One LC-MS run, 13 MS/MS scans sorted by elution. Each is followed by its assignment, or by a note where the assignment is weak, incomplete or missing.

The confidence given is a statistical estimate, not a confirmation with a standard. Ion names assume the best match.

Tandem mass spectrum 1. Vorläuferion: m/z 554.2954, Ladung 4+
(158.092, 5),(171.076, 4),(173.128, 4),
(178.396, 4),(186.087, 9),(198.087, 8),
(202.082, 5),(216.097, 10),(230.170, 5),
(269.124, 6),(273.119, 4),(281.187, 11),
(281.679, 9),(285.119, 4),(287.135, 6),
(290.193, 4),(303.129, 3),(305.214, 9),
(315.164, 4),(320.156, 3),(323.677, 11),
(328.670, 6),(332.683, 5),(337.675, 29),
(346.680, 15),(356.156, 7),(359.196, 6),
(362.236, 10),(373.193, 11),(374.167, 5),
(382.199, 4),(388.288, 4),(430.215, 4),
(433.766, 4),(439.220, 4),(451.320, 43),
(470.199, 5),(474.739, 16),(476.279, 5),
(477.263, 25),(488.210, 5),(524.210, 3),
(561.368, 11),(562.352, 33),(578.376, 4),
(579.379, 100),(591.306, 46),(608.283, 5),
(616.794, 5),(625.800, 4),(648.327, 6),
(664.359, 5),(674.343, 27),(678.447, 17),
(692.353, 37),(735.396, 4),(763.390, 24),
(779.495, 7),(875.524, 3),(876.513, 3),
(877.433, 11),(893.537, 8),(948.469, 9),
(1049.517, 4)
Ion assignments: 451.320 [y1]; 579.379 [y2]; 290.193 [y2^2]; 678.447 [y3]; 779.495 [y4]; 893.537 [y5]; 362.236 [b1]; 477.263 [b2]; 591.306 [b3]; 692.353 [b4]; 763.390 [b5]; 877.433 [b6]; 948.469 [b7]; 1049.517 [b8]; 561.368 [y2-H2O]; 562.352 [y2-NH3]; 281.679 [y2-NH3^2]; 875.524 [y5-H2O]; 876.513 [y5-NH3]; 674.343 [b4-H2O]; 664.359 [a4]; 735.396 [a5]; 158.092 [internal AN-CO]; 186.087 [internal AN]; 198.087 [internal NT-H2O]; 202.082 [internal NS]; 216.097 [internal NT]; 269.124 [internal NTA-H2O]; 273.119 [internal NSA]; 285.119 [internal TNS-H2O]; 287.135 [internal NTA]; 303.129 [internal TNS]; 315.164 [internal NTV]; 374.167 [internal ATNS]; 305.214 [whole tag]
Candidate: (tmtpro)-GN(deam)NTANATNSANTVQK(tmtpro) (confidence 0.65) or (tmtpro)-GNN(deam)TANATNSANTVQK(tmtpro) (confidence 0.30)
Protein match: Suppressor protein STM1 (STM1, P39015)

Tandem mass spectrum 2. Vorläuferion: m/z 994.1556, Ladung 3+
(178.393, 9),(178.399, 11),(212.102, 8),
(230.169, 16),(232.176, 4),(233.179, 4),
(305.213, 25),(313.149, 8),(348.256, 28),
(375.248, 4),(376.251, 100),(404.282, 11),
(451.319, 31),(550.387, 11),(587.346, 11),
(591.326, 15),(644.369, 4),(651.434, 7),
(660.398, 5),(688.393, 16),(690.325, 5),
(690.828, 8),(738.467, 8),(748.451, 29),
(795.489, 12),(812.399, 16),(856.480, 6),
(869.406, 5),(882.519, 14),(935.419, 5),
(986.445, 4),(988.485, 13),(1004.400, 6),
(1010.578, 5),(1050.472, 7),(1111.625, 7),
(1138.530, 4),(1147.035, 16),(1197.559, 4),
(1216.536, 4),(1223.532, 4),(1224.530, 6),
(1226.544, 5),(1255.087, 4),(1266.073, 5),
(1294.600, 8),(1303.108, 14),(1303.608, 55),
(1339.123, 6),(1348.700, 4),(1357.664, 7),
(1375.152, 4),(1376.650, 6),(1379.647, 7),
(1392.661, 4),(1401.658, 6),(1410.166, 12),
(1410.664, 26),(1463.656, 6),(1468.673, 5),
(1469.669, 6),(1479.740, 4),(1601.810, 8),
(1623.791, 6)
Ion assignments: no ion series assigned
Candidate: unidentified

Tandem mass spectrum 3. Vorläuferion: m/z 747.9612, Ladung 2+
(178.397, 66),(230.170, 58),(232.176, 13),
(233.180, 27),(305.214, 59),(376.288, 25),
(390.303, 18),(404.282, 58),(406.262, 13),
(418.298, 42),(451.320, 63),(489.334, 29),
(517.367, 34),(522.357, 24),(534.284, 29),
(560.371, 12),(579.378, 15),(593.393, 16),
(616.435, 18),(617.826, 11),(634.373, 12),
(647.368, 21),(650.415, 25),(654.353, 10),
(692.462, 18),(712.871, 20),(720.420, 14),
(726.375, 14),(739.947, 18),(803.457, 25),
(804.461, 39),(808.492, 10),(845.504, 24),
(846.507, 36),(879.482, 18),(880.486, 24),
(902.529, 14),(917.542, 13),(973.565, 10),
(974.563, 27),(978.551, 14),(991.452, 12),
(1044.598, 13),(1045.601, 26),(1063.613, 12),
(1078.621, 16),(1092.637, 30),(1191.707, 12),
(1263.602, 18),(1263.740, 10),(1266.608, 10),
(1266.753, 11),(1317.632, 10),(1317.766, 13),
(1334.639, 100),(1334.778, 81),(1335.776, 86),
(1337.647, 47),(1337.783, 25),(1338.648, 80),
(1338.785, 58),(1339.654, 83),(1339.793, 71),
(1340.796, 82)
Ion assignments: 451.320 [y1]; 522.357 [y2]; 593.393 [y3]; 692.462 [y4]; 418.298 [b1]; 489.334 [b2]; 560.371 [b3]; 803.457 [b5]; 902.529 [b6]; 973.565 [b7]; 1044.598 [b8]; 917.542 [y6-H2O]; 390.303 [a1]; 305.214 [whole tag]
Candidate: (tmtpro)-LAAQDVAAK(tmtpro) (confidence 0.99)
Residues whose order the peaks leave open: Q4-D5

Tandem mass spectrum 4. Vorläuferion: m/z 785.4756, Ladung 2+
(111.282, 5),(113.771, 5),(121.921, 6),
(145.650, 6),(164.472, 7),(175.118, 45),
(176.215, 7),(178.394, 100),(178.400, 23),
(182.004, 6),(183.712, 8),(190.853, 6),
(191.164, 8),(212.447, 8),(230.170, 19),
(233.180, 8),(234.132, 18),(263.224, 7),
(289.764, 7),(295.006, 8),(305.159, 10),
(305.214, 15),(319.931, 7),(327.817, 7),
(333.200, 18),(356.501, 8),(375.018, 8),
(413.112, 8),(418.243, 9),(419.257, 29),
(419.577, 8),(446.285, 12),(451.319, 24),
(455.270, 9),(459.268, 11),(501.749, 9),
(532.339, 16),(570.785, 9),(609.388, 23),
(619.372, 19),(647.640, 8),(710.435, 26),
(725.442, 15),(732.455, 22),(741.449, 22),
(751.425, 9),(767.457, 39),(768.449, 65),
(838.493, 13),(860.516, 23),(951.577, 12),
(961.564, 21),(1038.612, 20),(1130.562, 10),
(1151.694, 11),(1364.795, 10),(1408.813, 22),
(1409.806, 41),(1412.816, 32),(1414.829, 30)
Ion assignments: 451.319 [y1]; 609.388 [y3]; 710.435 [y4]; 838.493 [y5]; 951.577 [y6]; 1038.612 [y7]; 1151.694 [y8]; 419.257 [b1]; 532.339 [b2]; 619.372 [b3]; 732.455 [b4]; 860.516 [b5]; 961.564 [b6]; 305.214 [whole tag]
Candidate: (tmtpro)-NLSLQTGTK(tmtpro) (confidence 0.99)
Protein match: Cytochrome b-c1 complex subunit 1, mitochondrial (COR1, P07256) | Residues whose order the peaks leave open: G7-T8

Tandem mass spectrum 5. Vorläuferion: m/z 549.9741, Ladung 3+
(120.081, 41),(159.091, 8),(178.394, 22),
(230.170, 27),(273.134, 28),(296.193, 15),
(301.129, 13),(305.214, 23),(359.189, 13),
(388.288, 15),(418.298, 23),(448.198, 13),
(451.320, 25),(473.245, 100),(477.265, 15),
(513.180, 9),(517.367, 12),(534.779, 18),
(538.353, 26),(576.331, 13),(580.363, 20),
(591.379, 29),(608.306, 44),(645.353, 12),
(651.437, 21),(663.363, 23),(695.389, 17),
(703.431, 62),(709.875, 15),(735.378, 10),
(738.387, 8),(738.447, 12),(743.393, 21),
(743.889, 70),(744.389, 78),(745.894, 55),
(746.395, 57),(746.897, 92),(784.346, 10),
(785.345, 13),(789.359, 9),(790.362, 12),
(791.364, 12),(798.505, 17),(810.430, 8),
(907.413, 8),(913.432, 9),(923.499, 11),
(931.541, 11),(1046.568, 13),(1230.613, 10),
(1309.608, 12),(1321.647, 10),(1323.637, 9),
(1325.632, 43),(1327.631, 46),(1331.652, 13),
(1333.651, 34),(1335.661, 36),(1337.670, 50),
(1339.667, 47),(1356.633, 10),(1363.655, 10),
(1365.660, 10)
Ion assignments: 451.320 [y1]; 580.363 [y2]; 695.389 [y3]; 473.245 [y5^2]; 1230.613 [y8]; 418.298 [b1]; 517.367 [b2]; 703.431 [b4]; 798.505 [b5-H2O]; 305.214 [whole tag]
Candidate: (tmtpro)-LVADIDDEK(tmtpro) + a sodium ion in place of a proton (+21.982 Da) (site open) (confidence 0.90)
Protein match: Large ribosomal subunit protein uL24m (MRPL40, P36534)

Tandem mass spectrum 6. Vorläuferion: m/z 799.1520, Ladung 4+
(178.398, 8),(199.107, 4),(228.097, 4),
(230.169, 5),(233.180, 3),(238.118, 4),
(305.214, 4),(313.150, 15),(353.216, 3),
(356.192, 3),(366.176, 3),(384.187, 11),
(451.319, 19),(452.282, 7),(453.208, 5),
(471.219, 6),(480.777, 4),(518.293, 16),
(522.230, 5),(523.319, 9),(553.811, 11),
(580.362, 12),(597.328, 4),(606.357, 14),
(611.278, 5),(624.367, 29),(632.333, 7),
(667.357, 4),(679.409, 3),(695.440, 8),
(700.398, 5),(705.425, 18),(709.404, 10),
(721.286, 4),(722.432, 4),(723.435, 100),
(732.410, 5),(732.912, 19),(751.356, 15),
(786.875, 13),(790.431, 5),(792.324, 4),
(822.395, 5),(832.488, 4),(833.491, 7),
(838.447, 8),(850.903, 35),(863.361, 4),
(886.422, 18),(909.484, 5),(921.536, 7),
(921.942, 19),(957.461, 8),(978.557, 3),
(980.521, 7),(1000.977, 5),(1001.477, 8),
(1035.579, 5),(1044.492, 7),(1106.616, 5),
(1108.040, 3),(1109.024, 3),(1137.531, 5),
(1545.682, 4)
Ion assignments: 451.319 [y1]; 580.362 [y2]; 709.404 [y3]; 838.447 [y4]; 909.484 [y5]; 980.521 [y6]; 751.356 [y13^2]; 786.875 [y14^2]; 822.395 [y15^2]; 850.903 [y16^2]; 886.422 [y17^2]; 921.942 [y18^2]; 957.461 [y19^2]; 1000.977 [y20^2]; 1044.492 [y21^2]; 452.282 [b1]; 523.319 [b2]; 624.367 [b3]; 723.435 [b4]; 921.536 [b6]; 978.557 [b7]; 1035.579 [b8]; 1106.616 [b9]; 606.357 [b3-H2O]; 705.425 [b4-H2O]; 695.440 [a4]; 199.107 [internal PT]; 313.150 [internal PTGG]; 384.187 [internal PTGGA]; 471.219 [internal PTGGAS]; 305.214 [whole tag]; 1001.477 [y20^2 M+1]
Candidate: (tmtpro)-FATVPTGGASSAAAGAAGAAAGGDAAEEEK(tmtpro) + a sodium ion in place of a proton (+21.982 Da) (site open) (confidence 0.90)
Protein match: Large ribosomal subunit protein P2B (RPP2B, P02400)

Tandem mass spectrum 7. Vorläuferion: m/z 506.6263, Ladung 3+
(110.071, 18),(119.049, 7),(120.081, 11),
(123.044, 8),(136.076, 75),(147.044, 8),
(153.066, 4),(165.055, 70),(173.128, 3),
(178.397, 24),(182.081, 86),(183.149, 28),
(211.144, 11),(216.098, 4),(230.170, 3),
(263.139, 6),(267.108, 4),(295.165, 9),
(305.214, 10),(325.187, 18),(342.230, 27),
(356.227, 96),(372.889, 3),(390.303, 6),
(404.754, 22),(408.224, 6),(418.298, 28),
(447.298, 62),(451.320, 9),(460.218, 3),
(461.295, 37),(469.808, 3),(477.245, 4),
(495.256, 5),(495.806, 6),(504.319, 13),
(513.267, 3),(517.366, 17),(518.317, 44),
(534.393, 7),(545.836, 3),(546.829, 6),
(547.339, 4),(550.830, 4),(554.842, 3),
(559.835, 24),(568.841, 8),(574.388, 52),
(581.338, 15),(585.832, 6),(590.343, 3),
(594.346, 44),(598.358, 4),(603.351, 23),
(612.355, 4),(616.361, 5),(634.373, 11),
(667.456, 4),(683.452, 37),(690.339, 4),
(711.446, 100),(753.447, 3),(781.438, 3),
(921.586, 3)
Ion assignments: 182.081 [y1]; 295.165 [y2]; 418.298 [b1]; 517.366 [b2]; 574.388 [b3]; 711.446 [b4]; 356.227 [b4^2]; 404.754 [b5^2]; 921.586 [b6]; 461.295 [b6^2]; 518.317 [b7^2]; 568.841 [b8^2]; 612.355 [b9^2]; 559.835 [b8-H2O^2]; 603.351 [b9-H2O^2]; 390.303 [a1]; 683.452 [a4]; 183.149 [internal PI-CO]; 211.144 [internal PI]; 216.098 [internal NT]; 325.187 [internal PIN]; 513.267 [internal PINTS]; 110.071 [Imm-H]; 136.076 [Imm-Y]; 305.214 [whole tag]
Candidate: (tmtpro)-LVGHPINTSLY (confidence 0.99)
Protein match: Large ribosomal subunit protein bL21m (MRPL49, P40858) | Residues whose order the peaks leave open: none

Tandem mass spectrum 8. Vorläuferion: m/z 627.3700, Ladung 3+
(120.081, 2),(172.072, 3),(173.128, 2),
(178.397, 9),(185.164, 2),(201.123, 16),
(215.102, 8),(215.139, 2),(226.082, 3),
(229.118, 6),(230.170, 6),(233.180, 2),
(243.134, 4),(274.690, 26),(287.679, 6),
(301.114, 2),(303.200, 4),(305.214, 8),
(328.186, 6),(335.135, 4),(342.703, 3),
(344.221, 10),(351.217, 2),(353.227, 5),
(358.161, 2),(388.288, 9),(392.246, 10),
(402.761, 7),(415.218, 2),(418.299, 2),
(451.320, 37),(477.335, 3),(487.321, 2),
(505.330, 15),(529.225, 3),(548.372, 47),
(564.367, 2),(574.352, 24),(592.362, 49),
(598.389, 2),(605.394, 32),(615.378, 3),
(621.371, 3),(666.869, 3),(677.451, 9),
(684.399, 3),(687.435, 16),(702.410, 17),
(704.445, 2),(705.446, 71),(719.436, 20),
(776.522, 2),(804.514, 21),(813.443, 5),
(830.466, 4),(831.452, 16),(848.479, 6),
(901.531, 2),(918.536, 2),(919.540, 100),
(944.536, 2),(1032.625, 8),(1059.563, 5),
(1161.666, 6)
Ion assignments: 451.320 [y1]; 548.372 [y2]; 274.690 [y2^2]; 605.394 [y3]; 303.200 [y3^2]; 719.436 [y4]; 848.479 [y5]; 392.246 [b1]; 505.330 [b2]; 592.362 [b3]; 705.446 [b4]; 804.514 [b5]; 919.540 [b6]; 1032.625 [b7]; 1161.666 [b8]; 702.410 [y4-NH3]; 830.466 [y5-H2O]; 831.452 [y5-NH3]; 944.536 [y6-NH3]; 1059.563 [y7-NH3]; 487.321 [b2-H2O]; 574.352 [b3-H2O]; 687.435 [b4-H2O]; 901.531 [b6-H2O]; 477.335 [a2]; 564.367 [a3]; 677.451 [a4]; 776.522 [a5]; 621.371 [prec-H2O^3]; 172.072 [internal NG]; 173.128 [internal IS-CO]; 201.123 [internal IS]; 215.102 [internal VD]; 215.139 [internal LE-CO]; 229.118 [internal DL]; 243.134 [internal LE]; 301.114 [internal ENG]; 328.186 [internal LVD]; 358.161 [internal DLE]; 415.218 [internal SLVD]; 305.214 [whole tag]
Candidate: (tmtpro)-SISLVDLENGPK(tmtpro) (confidence 0.99)
Protein match: Uncharacterized protein YLR257W (YLR257W, Q06146) | Residues whose order the peaks leave open: none

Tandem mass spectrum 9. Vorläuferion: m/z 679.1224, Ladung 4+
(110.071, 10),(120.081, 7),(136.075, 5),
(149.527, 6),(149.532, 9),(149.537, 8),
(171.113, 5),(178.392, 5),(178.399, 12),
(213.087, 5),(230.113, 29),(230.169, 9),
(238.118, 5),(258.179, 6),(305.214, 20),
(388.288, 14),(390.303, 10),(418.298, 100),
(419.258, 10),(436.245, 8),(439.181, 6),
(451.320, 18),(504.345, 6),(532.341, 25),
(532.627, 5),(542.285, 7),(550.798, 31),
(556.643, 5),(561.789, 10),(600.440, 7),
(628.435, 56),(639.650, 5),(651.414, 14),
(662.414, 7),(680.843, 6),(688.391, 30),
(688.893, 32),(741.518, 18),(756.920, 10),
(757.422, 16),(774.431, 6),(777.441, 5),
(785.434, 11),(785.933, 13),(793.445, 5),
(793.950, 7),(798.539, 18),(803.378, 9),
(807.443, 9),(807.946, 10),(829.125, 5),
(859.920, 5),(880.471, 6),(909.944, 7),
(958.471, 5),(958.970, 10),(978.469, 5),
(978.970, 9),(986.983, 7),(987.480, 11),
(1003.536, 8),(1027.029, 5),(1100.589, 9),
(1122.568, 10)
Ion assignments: 230.113 [y2]; 662.414 [y3]; 777.441 [y4]; 1003.536 [y6]; 1100.589 [y7]; 550.798 [y7^2]; 909.944 [y13^2]; 958.471 [y14^2]; 986.983 [y15^2]; 418.298 [b1]; 628.435 [b3]; 741.518 [b4]; 798.539 [b5]; 756.920 [b11^2]; 807.443 [b12^2]; 213.087 [y2-NH3]; 542.285 [y7-NH3^2]; 978.469 [y15-NH3^2]; 390.303 [a1]; 600.440 [a3]; 171.113 [internal LG]; 439.181 [internal PPED]; 774.431 [internal PEDK(tmtpro)]; 110.071 [Imm-H]; 305.214 [whole tag]; 757.422 [b11^2 M+1]; 807.946 [b12^2 M+1]; 958.970 [y14^2 M+1]; 978.970 [y15-NH3^2 M+1]; 987.480 [y15^2 M+1]
Candidate: (tmtpro)-IPLLGPTLEDHTPPEDK(tmtpro)PN, carrying a sodium ion in place of a proton (+21.982 Da) at an undetermined site (confidence 0.90)
Protein match: Cytochrome b-c1 complex subunit 10, mitochondrial (QCR10, P37299)

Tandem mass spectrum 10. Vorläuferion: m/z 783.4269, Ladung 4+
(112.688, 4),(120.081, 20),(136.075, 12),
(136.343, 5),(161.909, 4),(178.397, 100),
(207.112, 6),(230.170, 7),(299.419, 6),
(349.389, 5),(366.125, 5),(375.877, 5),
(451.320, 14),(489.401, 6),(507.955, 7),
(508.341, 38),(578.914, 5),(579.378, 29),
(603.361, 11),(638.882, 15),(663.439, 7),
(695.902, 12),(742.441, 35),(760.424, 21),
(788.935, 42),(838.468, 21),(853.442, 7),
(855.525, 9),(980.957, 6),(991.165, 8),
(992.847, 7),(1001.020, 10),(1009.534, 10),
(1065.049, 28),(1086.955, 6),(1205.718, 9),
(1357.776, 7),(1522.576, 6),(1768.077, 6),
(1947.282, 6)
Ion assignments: 451.320 [y1]; 508.341 [y2]; 579.378 [y3]; 742.441 [y4]; 855.525 [y5]; 1205.718 [b7]; 603.361 [b7^2]; 638.882 [b8^2]; 695.902 [b9^2]; 760.424 [b10^2]; 788.935 [b11^2]; 1001.020 [b15^2]; 1065.049 [b16^2]; 120.081 [Imm-F]; 136.075 [Imm-Y]
Candidate: (tmtpro)-LREEIFIANEGEHTGQFIYAGK(tmtpro) (confidence 0.75) or other (confidence 0.25)

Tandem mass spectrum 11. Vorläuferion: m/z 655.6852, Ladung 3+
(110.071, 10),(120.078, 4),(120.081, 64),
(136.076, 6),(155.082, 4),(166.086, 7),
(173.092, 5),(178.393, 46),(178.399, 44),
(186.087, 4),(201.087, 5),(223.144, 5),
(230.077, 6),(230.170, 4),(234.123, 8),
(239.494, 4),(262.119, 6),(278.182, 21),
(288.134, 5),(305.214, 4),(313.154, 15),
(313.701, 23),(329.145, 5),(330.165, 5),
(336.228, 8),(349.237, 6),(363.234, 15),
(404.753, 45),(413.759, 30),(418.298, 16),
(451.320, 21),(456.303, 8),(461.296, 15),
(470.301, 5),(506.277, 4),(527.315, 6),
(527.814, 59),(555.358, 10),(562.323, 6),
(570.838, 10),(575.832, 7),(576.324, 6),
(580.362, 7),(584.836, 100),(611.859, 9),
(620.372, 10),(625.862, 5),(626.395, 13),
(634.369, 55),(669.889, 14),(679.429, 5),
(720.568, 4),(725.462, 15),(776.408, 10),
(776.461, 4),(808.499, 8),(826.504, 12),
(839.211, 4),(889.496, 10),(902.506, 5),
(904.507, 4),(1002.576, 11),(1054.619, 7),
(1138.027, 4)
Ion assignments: 166.086 [y1]; 313.154 [y2]; 418.298 [b1]; 555.358 [b2]; 278.182 [b2^2]; 626.395 [b3]; 313.701 [b3^2]; 725.462 [b4]; 363.234 [b4^2]; 826.504 [b5]; 413.759 [b5^2]; 470.301 [b6^2]; 1054.619 [b7]; 527.814 [b7^2]; 584.836 [b8^2]; 634.369 [b9^2]; 669.889 [b10^2]; 808.499 [b5-H2O]; 404.753 [b5-H2O^2]; 461.296 [b6-H2O^2]; 575.832 [b8-H2O^2]; 576.324 [b8-NH3^2]; 625.862 [b9-NH3^2]; 173.092 [internal AE-CO]; 186.087 [internal AN]; 201.087 [internal AE]; 230.077 [internal DN]; 234.123 [internal NF-CO]; 262.119 [internal NF]; 329.145 [internal DNV]; 330.165 [internal TID]; 110.071 [Imm-H]; 120.081 [Imm-F]; 305.214 [whole tag]
Candidate: (tmtpro)-LHAVTIDNVAEANFF (confidence 0.99)
Protein match: Nascent polypeptide-associated complex subunit beta-1 (EGD1, Q02642) | Residues whose order the peaks leave open: E11-N13

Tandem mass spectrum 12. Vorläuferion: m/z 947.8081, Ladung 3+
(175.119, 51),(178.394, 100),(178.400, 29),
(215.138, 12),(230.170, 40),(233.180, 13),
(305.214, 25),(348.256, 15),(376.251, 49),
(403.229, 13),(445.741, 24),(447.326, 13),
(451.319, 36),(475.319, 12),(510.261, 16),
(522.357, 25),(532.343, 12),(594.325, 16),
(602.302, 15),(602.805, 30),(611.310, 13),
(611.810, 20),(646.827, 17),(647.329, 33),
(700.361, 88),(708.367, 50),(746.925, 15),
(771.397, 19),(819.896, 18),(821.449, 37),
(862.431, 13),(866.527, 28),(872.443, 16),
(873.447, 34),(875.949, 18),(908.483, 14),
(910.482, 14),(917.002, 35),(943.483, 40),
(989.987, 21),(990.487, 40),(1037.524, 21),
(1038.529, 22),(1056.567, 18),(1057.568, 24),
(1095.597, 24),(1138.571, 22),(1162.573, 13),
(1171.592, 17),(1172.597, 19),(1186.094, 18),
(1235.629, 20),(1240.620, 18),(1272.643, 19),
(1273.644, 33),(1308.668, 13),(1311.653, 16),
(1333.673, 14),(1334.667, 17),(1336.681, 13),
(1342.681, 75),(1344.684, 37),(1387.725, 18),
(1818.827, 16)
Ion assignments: 175.119 [y1]; 403.229 [y3]; 700.361 [y6]; 771.397 [y7]; 594.325 [b3]; 708.367 [b4]; 821.449 [b5]; 908.483 [b6]; 1037.524 [b7]; 1138.571 [b8]; 305.214 [whole tag]; 1038.529 [b7 M+1]
Candidate: (tmtpro)-MSANISETTAMITDIANAPAEIDR via the M+2 peak (confidence 0.55) or (tmtpro)-MSANISETTAMITDIAN(deam)APAEIDR via the M+1 peak (confidence 0.35)
Protein match: Pyruvate decarboxylase isozyme 2 (PDC5, P16467)

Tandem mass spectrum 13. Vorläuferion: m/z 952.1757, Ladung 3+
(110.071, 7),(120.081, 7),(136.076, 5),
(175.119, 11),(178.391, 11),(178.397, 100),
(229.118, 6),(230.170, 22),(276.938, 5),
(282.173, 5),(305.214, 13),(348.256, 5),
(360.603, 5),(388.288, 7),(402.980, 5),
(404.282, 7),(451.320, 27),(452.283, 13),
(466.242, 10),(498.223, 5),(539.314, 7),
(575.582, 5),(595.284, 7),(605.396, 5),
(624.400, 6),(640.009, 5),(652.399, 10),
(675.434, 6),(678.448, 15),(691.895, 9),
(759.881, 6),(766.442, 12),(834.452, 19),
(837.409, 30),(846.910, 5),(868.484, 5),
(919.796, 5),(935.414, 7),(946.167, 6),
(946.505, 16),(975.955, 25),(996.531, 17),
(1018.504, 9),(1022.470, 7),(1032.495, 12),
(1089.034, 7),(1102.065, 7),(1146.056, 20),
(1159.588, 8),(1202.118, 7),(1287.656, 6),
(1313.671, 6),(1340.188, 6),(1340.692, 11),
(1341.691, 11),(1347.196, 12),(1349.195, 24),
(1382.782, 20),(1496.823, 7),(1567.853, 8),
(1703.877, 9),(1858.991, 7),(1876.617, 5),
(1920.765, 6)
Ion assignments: 451.320 [y1]; 678.448 [y3]; 1382.782 [y9]; 691.895 [y9^2]; 1496.823 [y10]; 1567.853 [y11]; 1858.991 [y13]; 1102.065 [y16^2]; 1202.118 [y18^2]; 452.283 [b1]; 539.314 [b2]; 652.399 [b3]; 766.442 [b4]; 996.531 [b6]; 1159.588 [b7]; 1287.656 [b8]; 1340.692 [b9-H2O]; 624.400 [a3]; 946.167 [prec-H2O^3]; 946.505 [prec-NH3^3]; 120.081 [Imm-F]; 136.076 [Imm-Y]; 305.214 [whole tag]; 1341.691 [b9-H2O M+1]
Candidate: (tmtpro)-FSLNTEYQANPETELINLK(tmtpro) and a sodium ion in place of a proton (+21.982 Da), position not fixed by the fragments (confidence 0.90)
Protein match: Invertase 2 (SUC2, P00724)

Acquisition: Taxonomy: Saccharomyces cerevisiae. The study profiles proteome and phosphoproteome changes during S-phase progression and mitotic arrest in budding yeast. Triplicate cultures were synchronized in G1 with alpha factor and released into fresh medium (harvested at 30 and 40 min, early and late S-phase) or into nocodazole (harvested at 90 min, mitotic arrest). Samples were multiplexed with TMT isobaric tags. Digestion protease: trypsin. The fragmentation method was HCD.